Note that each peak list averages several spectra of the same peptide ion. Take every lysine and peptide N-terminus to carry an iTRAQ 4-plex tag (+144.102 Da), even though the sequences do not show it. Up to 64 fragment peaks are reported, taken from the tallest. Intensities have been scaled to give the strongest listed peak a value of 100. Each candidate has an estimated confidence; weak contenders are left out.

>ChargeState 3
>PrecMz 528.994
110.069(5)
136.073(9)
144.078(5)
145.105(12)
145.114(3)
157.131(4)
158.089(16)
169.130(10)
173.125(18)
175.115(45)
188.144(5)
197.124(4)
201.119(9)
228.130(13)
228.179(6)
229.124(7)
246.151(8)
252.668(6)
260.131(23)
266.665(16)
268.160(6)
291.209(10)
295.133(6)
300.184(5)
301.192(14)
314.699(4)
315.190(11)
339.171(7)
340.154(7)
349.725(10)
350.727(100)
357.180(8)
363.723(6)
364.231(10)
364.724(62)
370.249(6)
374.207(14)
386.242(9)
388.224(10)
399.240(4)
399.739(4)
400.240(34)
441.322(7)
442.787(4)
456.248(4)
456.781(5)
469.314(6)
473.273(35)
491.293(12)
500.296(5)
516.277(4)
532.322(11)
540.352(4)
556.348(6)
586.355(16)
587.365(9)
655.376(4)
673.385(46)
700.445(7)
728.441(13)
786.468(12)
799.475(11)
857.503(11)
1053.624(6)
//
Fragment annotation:
145.11: whole tag
158.09: y1-NH3+
169.13: PV-CO internal
173.13: LS-CO internal
175.12: y1+
197.12: PV internal
201.12: LS internal
228.13: VQ internal
229.12: y2-NH3+
246.15: y2+
260.13: b1+
266.67: b2++
268.16: PVA internal
300.18: SIV internal
315.19: b3++
357.18: y3-NH3+
364.72: b4++
370.25: KP internal
374.21: y3+
400.24: b5++
456.25: y4-NH3+
456.78: b6++
469.31: KPV internal
473.27: y4+
491.29: b7-H2O++
500.30: b7++
532.32: b2+
540.35: KPVA internal
586.36: y5+
587.37: y5+ iso1
655.38: y6-H2O+
673.39: y6+
700.45: a4+
728.44: b4+
786.47: y7+
799.48: b5+
857.50: y8+
1053.62: y10+
Assignment: DKPVALSIVQAR
Reliability: firm, 99%
PTMs: only the fixed ones
Monoisotopic mass: 1583.9603 Da
Explained intensity: 67%
Bonds covered: 11 of 11
Taxon: Arabidopsis thaliana
Stretches of unproven order: none

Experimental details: Taxonomy: Arabidopsis thaliana. Fragmentation used: HCD.